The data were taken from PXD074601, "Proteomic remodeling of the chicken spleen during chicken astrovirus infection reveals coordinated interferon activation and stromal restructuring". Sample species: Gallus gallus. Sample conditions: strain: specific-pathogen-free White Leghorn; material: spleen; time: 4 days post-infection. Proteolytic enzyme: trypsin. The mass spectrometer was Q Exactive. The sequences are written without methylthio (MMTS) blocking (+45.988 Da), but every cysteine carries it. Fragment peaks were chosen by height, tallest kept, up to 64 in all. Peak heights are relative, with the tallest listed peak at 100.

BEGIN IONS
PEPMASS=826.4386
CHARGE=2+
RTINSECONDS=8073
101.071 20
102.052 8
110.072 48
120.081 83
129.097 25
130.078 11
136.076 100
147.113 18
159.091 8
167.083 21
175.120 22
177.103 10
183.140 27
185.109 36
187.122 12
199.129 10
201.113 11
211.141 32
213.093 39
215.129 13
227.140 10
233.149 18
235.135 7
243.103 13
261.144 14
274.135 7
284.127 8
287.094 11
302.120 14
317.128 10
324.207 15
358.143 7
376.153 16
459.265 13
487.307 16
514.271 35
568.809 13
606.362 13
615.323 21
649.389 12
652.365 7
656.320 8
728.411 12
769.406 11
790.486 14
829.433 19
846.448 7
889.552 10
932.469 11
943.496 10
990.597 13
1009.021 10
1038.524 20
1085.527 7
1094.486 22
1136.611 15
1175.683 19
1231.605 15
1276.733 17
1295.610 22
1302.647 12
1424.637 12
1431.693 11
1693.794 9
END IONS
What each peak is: y1 147.11 | y5 606.36 | y7 790.49 | y8 889.55 | y9 990.60 | y11 1175.68 | y12 1276.73 | b3 376.15 | b3-H2O 358.14 | Imm-Q 101.07 | Imm-F 120.08 | Imm-Y 136.08
Proposed peptide: DPYTGQTVALFQALK (0.99)
Elemental formula: C76H118N18O23
Precursor error: +0.6 ppm
Share of listed intensity explained: 29%
Cleavages seen: 7 of 14
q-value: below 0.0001
Species: Gallus gallus
Neutral mass: 1650.863 Da
Order not fixed by the main ion series: D1-Y3, G5-Q6, A9-L10, F11-L14